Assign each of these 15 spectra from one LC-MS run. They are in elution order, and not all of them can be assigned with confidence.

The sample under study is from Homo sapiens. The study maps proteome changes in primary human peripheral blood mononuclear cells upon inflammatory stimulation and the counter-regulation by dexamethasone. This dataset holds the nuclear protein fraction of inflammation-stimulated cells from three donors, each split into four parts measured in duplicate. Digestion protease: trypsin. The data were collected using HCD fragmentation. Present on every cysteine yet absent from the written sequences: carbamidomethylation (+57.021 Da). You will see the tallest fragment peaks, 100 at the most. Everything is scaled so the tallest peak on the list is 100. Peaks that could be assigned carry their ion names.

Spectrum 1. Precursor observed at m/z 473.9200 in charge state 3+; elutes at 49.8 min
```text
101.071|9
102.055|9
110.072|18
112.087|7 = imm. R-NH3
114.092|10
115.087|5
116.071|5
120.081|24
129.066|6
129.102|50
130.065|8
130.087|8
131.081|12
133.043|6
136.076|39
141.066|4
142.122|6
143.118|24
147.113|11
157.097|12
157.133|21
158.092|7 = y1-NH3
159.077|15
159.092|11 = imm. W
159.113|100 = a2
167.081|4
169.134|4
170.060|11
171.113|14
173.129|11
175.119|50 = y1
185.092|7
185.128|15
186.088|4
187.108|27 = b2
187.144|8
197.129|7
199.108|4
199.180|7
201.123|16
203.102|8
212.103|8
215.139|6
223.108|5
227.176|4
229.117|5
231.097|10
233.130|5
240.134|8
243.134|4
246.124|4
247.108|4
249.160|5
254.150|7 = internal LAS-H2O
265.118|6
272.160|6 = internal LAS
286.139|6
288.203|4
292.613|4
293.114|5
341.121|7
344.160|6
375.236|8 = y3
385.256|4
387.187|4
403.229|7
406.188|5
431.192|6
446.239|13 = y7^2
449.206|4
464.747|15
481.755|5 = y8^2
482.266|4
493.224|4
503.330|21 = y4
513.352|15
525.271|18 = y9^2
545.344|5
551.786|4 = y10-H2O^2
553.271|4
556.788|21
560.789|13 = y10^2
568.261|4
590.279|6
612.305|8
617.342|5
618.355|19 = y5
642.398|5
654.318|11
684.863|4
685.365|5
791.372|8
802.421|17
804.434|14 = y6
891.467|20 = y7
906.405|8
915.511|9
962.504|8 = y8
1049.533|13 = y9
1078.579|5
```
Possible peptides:
- SVLASASWDKTVR - 0.90
Intensity explained: 34%
Observed mass: 1418.738 Da
Residues the ladder does not order: S1-V2, T11-V12

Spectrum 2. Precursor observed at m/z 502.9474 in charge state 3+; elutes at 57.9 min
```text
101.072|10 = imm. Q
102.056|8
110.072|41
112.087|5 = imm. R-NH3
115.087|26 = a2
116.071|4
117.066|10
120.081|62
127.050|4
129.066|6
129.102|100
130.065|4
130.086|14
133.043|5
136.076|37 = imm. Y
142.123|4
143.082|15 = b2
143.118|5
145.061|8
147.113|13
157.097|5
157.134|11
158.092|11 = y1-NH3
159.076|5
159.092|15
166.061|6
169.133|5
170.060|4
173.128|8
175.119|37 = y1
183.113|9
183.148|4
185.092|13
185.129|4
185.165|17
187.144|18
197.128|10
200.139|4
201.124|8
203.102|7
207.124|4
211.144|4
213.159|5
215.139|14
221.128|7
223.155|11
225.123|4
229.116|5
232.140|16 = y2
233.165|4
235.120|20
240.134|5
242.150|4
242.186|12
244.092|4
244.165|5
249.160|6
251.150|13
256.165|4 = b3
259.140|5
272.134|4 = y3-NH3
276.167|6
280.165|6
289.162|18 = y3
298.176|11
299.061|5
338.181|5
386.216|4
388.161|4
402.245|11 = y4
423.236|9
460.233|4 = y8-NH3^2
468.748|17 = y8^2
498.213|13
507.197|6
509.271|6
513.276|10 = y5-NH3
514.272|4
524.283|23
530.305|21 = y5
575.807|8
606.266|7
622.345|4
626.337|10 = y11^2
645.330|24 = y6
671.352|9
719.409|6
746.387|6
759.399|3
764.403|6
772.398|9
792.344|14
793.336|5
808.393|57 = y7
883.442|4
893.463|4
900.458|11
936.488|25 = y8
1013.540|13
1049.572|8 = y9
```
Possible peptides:
- AAITTLKYDQLGGR - 0.99
Intensity explained: 32%
Observed mass: 1505.820 Da
Residues the ladder does not order: none

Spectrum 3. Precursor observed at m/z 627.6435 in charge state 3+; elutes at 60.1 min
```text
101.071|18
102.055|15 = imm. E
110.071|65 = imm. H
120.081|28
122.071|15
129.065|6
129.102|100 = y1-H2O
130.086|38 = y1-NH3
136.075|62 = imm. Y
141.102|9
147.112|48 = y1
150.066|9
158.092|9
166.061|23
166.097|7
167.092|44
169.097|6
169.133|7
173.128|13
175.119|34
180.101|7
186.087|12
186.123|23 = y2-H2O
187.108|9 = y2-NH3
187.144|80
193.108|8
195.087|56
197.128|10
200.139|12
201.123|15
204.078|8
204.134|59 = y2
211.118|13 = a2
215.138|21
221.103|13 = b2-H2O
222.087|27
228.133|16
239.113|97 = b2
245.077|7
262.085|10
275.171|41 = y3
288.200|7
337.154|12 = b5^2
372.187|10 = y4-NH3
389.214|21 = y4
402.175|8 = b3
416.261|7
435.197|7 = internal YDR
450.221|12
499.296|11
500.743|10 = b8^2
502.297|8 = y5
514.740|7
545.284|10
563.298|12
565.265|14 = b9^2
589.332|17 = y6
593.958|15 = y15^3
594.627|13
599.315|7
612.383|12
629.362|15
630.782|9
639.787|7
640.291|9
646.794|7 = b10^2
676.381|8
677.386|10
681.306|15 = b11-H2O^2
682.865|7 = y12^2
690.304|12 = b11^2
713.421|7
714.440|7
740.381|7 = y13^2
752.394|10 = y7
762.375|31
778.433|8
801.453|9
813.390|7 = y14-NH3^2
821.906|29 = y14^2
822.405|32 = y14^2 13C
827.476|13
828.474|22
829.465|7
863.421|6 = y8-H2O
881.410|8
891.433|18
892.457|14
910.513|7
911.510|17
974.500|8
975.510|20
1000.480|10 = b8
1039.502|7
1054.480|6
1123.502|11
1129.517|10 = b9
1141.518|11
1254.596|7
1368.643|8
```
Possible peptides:
- THYDRLVDEYSLNAGK - 0.99
Intensity explained: 48%
Observed mass: 1879.909 Da
Residues the ladder does not order: L6-D8

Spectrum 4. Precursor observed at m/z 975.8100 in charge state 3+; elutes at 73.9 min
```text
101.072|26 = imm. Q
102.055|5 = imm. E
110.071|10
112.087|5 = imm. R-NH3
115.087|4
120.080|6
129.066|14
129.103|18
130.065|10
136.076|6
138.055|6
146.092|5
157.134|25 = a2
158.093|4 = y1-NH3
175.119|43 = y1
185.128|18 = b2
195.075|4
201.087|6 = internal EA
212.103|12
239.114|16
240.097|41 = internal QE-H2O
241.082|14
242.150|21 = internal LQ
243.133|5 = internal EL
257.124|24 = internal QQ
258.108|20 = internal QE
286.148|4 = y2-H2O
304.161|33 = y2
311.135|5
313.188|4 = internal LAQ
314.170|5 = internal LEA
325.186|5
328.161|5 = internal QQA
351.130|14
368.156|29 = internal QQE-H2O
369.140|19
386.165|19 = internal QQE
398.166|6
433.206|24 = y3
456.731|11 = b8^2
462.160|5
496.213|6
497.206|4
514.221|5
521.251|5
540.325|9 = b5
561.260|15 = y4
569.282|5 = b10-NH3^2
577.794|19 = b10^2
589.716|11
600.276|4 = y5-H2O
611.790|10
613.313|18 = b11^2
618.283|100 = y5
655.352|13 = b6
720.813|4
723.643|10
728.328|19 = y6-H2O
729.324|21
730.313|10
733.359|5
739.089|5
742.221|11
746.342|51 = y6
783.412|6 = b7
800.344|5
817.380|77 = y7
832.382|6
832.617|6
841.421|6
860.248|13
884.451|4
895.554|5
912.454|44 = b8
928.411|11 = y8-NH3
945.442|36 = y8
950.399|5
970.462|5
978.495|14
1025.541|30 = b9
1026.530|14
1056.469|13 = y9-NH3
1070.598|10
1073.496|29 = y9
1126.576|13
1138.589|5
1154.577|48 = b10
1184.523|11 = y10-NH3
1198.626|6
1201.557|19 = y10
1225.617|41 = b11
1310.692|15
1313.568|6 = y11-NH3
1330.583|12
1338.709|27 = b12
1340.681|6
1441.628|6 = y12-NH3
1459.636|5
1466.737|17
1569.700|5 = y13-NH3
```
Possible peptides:
- ALAQRDQELEALQQEQQQAQGQEER at M+1 - 0.90
Intensity explained: 69%
Observed mass: 2924.408 Da (M+1 peak)
Residues the ladder does not order: A1-L2, A3-R5, Q13-E15

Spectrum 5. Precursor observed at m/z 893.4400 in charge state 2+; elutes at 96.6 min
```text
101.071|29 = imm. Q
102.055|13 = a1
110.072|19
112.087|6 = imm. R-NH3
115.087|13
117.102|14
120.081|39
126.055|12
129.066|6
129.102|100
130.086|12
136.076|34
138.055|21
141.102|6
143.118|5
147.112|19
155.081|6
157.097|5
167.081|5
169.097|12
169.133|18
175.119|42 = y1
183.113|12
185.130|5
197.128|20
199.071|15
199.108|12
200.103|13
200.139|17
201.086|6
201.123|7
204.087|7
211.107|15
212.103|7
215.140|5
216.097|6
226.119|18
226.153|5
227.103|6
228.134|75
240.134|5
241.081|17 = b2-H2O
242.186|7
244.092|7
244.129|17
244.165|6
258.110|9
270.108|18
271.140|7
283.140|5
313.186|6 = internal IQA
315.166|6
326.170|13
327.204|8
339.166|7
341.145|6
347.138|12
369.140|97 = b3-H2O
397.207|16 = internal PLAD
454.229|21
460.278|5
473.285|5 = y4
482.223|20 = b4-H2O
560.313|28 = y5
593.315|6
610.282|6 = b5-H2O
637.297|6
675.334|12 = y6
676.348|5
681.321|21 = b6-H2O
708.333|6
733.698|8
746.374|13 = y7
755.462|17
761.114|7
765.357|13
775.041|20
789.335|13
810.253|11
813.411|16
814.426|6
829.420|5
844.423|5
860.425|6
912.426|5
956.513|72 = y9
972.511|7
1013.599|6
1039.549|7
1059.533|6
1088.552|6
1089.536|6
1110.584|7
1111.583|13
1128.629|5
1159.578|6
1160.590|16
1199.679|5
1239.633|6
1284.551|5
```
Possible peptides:
- Q(+0.98)EQIQAMPLADSQAVR - 0.65
- QEQIQ(+0.98)AMPLADSQAVR - 0.15
- QEQ(+0.98)IQAMPLADSQAVR - 0.05
Same sequence; the site is what is uncertain.
Observed mass: 1784.865 Da

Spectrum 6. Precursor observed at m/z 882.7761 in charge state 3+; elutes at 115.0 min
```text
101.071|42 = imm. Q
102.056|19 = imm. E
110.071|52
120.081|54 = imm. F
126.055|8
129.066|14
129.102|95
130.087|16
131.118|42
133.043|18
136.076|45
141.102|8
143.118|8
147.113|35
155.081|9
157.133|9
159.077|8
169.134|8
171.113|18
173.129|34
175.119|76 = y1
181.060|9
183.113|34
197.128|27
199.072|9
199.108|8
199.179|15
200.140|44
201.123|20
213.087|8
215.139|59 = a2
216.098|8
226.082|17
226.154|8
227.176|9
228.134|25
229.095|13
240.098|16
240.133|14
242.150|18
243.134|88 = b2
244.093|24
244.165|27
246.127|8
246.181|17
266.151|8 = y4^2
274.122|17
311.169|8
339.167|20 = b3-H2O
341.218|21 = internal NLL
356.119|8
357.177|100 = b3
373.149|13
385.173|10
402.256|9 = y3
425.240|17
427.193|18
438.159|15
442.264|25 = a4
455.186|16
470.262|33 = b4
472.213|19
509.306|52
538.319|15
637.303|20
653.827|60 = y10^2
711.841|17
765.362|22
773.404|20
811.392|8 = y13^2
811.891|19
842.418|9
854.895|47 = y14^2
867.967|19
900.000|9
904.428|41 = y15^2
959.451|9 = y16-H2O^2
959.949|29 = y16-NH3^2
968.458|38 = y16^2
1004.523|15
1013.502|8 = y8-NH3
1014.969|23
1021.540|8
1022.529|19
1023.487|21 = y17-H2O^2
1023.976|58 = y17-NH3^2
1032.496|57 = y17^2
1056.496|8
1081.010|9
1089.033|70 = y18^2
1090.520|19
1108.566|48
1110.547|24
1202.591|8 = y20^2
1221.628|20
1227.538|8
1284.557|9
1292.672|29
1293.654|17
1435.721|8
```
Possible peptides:
- LENLLQQVSAEDFEKQNEEARR - 0.99
Intensity explained: 42%
Observed mass: 2645.306 Da
Residues the ladder does not order: L1-E2, A10-D12, F13-E18, A20-R21

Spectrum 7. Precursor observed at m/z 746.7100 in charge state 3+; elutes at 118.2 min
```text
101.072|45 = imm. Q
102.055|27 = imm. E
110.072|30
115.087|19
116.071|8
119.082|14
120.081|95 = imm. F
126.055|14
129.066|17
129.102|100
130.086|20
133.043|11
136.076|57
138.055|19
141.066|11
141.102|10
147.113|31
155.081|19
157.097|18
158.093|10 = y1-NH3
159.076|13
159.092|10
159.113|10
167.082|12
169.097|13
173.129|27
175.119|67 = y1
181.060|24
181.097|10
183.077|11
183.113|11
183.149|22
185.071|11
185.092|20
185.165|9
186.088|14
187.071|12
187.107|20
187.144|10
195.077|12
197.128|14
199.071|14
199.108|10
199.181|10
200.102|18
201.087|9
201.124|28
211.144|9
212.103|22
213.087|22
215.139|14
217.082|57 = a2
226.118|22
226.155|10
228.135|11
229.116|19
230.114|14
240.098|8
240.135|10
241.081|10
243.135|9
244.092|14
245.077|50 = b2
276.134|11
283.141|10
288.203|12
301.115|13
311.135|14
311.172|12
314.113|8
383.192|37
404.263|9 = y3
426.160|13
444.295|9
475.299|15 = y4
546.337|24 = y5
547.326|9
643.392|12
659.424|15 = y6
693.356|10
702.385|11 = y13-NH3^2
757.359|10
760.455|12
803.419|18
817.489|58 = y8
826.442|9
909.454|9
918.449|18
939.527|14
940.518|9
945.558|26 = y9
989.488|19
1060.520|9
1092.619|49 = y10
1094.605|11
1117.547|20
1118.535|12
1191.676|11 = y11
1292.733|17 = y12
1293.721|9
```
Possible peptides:
- DETGNNSVQTVFQGTLAATKR at M+1 - 0.85
Intensity explained: 31%
Observed mass: 2237.108 Da (M+1 peak)
Residues the ladder does not order: D1-E2, T3-Q9, G14-T15, T19-K20

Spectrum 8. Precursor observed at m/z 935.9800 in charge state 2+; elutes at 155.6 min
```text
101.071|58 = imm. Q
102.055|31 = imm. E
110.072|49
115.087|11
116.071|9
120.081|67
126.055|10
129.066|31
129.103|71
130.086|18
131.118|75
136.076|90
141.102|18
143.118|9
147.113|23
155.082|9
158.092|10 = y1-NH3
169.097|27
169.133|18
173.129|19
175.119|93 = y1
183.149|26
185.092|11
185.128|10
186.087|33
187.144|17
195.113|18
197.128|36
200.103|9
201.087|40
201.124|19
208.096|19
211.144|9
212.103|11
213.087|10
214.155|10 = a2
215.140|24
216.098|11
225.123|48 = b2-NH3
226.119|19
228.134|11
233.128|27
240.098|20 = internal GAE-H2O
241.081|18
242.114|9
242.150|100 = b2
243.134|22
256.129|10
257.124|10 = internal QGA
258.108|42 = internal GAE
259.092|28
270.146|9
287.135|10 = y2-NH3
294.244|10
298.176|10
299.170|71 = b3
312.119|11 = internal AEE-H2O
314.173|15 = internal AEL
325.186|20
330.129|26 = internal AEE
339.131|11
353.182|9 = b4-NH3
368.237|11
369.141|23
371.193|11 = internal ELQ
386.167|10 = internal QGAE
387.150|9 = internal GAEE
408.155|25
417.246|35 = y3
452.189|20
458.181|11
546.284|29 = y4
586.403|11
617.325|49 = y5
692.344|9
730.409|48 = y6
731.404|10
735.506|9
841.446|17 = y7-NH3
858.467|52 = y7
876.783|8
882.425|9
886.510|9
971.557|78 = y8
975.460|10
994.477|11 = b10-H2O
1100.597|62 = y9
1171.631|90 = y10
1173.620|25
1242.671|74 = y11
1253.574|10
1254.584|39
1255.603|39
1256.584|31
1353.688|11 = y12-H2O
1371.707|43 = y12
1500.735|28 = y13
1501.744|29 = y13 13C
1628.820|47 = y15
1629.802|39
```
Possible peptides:
- LQGAEEAAELQLAELER at M+1 - 0.90
Intensity explained: 48%
Observed mass: 1869.945 Da (M+1 peak)
Residues the ladder does not order: L1-Q2, L15-E16

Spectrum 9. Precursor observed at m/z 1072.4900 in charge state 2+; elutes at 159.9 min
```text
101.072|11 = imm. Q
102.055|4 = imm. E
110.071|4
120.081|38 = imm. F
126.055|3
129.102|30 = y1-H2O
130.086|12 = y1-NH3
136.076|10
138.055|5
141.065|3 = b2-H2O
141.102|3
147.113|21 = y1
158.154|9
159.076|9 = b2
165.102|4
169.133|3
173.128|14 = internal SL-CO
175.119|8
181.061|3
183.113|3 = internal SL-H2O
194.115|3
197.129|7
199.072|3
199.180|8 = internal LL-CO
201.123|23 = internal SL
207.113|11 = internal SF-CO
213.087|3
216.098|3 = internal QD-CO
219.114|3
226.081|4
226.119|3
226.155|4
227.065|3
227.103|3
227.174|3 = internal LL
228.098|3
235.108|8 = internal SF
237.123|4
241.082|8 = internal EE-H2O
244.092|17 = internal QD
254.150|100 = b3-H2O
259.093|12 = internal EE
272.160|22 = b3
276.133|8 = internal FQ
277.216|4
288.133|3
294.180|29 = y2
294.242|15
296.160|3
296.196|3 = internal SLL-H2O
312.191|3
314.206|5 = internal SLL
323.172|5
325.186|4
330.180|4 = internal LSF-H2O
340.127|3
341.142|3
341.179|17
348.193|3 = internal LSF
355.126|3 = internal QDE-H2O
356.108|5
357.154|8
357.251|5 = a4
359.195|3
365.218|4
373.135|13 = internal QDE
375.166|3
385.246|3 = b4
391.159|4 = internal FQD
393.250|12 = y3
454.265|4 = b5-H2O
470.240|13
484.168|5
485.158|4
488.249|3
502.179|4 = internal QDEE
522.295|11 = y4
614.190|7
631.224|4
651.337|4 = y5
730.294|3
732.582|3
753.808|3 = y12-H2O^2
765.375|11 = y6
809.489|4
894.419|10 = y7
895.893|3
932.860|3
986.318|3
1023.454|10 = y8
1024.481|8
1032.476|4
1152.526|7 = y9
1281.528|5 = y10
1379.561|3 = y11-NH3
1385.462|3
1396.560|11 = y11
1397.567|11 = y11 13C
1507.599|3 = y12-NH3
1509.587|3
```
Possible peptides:
- ASLLSFQDEEEENEEVFK at M+1 - 0.90
Intensity explained: 69%
Observed mass: 2142.965 Da (M+1 peak)
Residues the ladder does not order: A1-S2, S5-Q7

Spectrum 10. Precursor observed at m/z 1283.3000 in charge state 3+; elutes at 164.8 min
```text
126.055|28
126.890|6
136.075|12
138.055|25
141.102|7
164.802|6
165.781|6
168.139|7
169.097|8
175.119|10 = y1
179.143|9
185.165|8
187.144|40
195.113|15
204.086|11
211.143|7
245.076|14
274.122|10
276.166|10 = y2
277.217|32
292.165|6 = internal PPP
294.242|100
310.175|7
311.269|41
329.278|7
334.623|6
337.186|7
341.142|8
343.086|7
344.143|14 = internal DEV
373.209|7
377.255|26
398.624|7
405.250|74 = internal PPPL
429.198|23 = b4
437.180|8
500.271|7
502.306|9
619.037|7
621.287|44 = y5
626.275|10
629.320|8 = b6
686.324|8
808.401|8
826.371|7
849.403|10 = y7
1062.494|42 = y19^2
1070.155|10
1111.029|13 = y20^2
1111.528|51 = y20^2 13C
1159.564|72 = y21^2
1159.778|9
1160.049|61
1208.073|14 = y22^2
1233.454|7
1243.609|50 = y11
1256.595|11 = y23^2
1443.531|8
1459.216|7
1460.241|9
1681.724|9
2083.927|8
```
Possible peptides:
- ALDEVTSSQPPPLPPPPPPAQETQEPSPILDSEETR at M+1 - 0.70
- ALDEVTSSQ(+0.98)PPPLPPPPPPAQETQEPSPILDSEETR - 0.20
Deamidation and a 13C precursor both add about 1 Da.
Observed mass: 3846.878 Da (M+1 peak)

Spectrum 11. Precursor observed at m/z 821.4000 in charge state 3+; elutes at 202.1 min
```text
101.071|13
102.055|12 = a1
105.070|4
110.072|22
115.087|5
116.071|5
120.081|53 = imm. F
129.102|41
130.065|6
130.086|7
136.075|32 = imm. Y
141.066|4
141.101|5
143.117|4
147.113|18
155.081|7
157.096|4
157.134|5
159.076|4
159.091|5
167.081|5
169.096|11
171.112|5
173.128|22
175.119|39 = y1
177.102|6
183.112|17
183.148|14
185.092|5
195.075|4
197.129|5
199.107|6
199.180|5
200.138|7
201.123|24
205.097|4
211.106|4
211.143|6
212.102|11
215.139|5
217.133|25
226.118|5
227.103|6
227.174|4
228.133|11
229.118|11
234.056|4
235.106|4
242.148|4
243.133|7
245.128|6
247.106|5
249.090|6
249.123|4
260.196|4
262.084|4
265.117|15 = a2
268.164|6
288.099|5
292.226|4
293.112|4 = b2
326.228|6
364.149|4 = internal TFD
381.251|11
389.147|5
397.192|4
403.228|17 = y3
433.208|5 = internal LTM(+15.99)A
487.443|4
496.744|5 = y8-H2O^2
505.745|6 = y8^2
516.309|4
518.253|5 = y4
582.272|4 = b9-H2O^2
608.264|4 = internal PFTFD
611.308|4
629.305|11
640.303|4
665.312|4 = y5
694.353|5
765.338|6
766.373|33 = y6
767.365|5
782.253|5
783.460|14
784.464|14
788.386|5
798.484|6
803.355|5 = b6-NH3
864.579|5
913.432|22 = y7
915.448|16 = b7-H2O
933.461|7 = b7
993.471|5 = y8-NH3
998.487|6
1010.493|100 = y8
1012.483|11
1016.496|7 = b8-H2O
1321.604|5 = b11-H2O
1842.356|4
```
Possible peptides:
- EYLERELTM(+15.99)ASLPFTFDVER - 0.90
Intensity explained: 41%
Observed mass: 2461.178 Da
Residues the ladder does not order: E1-Y2, L3-L7, T8-L12, V18-E19

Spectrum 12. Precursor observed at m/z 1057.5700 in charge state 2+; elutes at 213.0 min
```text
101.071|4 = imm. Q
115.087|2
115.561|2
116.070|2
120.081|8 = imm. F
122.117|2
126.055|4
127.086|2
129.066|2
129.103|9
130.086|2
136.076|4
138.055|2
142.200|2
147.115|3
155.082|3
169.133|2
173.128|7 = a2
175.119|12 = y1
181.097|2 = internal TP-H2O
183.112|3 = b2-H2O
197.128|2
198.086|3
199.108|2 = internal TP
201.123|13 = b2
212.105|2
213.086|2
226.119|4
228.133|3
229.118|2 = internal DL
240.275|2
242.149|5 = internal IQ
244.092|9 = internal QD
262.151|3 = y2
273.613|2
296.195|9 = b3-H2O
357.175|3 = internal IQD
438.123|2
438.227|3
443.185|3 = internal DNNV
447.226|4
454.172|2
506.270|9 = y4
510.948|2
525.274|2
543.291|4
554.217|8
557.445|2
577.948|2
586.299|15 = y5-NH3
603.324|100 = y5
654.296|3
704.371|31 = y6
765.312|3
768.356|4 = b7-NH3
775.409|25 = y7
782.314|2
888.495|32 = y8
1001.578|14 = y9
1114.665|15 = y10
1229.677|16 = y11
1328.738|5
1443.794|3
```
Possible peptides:
- LSIQDNNVDLILATPPFSR at M+1 - 0.90
Intensity explained: 76%
Observed mass: 2113.125 Da (M+1 peak)
Residues the ladder does not order: L1-S2, I3-V8, P16-F17

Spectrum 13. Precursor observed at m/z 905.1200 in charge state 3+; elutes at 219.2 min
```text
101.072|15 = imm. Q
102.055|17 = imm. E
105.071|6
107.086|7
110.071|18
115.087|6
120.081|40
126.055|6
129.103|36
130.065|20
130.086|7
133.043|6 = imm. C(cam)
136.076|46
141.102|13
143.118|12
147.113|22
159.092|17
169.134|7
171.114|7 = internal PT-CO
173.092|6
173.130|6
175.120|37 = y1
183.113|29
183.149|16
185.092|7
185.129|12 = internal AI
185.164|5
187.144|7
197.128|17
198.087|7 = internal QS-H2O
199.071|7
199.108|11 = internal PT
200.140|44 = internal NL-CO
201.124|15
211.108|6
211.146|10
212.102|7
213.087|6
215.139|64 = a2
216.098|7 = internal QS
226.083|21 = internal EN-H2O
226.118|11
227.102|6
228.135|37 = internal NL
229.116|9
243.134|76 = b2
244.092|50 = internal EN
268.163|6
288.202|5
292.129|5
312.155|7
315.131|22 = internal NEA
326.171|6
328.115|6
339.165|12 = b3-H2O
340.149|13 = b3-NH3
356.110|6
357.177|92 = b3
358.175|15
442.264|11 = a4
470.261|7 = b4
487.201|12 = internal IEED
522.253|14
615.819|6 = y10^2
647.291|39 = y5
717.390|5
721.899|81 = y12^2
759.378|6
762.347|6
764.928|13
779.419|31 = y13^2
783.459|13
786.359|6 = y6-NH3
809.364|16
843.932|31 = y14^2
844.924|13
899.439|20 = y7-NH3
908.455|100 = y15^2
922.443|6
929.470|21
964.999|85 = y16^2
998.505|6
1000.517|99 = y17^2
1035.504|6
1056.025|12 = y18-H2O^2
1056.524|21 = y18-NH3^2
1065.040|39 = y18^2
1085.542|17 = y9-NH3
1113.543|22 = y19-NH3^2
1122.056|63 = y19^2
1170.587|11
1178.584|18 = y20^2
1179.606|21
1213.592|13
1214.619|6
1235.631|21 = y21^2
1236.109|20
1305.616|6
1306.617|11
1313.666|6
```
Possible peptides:
- LENLNEAIEEDIVQSVLRPTNCR at M+1 - 0.70
- LENLN(+0.98)EAIEEDIVQSVLRPTNCR - 0.20
Deamidation and a 13C precursor both add about 1 Da.
Observed mass: 2712.338 Da (M+1 peak)

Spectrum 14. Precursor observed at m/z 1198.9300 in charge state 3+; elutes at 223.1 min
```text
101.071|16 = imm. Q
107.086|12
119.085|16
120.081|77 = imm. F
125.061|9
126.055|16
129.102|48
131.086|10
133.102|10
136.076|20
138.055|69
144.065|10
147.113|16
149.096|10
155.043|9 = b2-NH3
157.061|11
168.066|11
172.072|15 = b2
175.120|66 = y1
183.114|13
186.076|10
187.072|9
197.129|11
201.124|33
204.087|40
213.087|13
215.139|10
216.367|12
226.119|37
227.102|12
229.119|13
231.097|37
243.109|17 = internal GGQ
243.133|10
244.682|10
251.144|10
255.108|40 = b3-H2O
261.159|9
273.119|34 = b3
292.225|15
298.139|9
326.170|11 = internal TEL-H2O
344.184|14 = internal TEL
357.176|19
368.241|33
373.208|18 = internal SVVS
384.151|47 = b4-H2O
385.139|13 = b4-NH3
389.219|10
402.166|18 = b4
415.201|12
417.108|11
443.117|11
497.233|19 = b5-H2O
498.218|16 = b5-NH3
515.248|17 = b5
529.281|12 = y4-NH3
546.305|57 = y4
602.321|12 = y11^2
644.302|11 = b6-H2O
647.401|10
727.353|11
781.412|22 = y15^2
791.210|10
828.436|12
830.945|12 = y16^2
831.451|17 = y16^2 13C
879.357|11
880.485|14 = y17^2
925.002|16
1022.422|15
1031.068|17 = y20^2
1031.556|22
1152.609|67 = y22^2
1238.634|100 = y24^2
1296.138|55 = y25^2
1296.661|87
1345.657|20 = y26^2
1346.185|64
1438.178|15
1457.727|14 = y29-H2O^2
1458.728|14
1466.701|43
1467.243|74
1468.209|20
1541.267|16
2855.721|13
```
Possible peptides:
- GNTELFGGQVDGDNETLSVVSASLASASLLDTNRR at M+1 - 0.80
- GNTELFGGQ(+0.98)VDGDNETLSVVSASLASASLLDTNRR - 0.10
Observed mass: 3593.768 Da (M+1 peak)

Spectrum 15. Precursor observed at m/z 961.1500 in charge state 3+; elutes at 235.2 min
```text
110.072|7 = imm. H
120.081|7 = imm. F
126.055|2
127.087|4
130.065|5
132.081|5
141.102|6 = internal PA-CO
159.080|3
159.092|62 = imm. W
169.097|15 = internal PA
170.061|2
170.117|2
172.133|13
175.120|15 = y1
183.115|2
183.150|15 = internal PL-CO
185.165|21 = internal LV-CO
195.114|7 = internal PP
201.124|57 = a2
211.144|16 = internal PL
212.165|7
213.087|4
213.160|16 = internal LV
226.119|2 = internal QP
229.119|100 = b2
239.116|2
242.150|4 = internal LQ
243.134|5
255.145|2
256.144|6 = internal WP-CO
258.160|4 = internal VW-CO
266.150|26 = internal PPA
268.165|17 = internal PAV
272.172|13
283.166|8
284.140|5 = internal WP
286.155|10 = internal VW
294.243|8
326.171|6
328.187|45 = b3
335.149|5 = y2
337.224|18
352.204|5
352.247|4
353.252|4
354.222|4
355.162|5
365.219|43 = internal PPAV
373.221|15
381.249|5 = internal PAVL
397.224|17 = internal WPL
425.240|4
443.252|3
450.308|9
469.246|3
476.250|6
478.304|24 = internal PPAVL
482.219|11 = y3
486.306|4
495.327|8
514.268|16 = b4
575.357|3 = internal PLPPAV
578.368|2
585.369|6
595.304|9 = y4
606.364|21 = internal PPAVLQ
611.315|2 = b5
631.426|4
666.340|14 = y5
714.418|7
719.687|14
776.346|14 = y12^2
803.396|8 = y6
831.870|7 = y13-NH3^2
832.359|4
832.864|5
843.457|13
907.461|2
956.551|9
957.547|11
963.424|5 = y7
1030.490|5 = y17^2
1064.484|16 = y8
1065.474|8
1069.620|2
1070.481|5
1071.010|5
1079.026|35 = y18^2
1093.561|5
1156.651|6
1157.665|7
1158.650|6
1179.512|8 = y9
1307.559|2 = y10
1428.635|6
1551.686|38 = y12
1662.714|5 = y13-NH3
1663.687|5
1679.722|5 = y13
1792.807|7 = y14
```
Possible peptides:
- DLVWPLPPAVLQPFQDTCHALFCR at M+1 - 0.90
Intensity explained: 71%
Observed mass: 2880.428 Da (M+1 peak)
Residues the ladder does not order: D1-L2, P8-V10, P13-F14